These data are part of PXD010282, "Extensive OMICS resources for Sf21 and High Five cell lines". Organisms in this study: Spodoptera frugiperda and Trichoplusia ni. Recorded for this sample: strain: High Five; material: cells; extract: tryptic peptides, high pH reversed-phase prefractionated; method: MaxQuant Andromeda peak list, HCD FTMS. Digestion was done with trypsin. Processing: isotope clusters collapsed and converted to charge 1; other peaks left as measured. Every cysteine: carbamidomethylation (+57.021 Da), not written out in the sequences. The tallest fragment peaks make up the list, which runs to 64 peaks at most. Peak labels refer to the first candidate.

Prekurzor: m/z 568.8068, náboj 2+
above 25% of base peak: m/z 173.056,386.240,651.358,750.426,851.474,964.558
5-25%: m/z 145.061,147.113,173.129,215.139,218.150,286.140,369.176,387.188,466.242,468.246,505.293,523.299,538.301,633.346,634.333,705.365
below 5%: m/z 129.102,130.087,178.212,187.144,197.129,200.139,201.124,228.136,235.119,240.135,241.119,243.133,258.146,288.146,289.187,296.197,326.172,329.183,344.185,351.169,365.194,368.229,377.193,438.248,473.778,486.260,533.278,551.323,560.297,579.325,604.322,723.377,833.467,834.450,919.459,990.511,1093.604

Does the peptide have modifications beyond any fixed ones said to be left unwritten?
Yes, list carbamylation on the N-terminus.

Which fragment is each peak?
147.113 y1 +K, 218.150 y2 +A, 289.187 y3 +A, 386.240 y4 +P, 523.299 y5 +H, 651.358 y6 +Q, 750.426 y7 +V, 851.474 y8 +T, 964.558 y9 +I, 173.056 b1 +[+43.0058]-E, 286.140 b2 +I, 387.188 b3 +T, 486.260 b4 +V, 919.459 b8, 129.102 y1-18, 130.087 y1-17, 200.139 y2-18, 201.124 y2-17, 368.229 y4-18, 634.333 y6-17, 833.467 y8-18, 834.450 y8-17, 473.778 y9-18^2+, 369.176 b3-18, 468.246 b4-18, 145.061 a1, 258.146 a2, 560.297 prec-17^2+, 187.144 int. IT-28, 197.129 int. IT-18, 215.139 int. IT, 228.136 int. VQ, 235.119 int. HP, 240.135 int. PAA, 329.183 int. TVQ, 365.194 int. VQH, 377.193 int. HPAA, 466.242 int. TVQH

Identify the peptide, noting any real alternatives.
[+43.0058]-EITVQHPAAK, 0.90

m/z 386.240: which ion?
m/z 386.240, ion y4, the last 4 residues (PAAK), charge 1+.

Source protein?
T-complex protein 1 subunit gamma (LOC118274007, A0A2H1VVJ7, Spodoptera frugiperda), residues 69 to 78 (other genes whose proteins hold it: 1).

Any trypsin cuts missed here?
No missed sites.

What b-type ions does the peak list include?
b1, b2, b3, b4 and b8.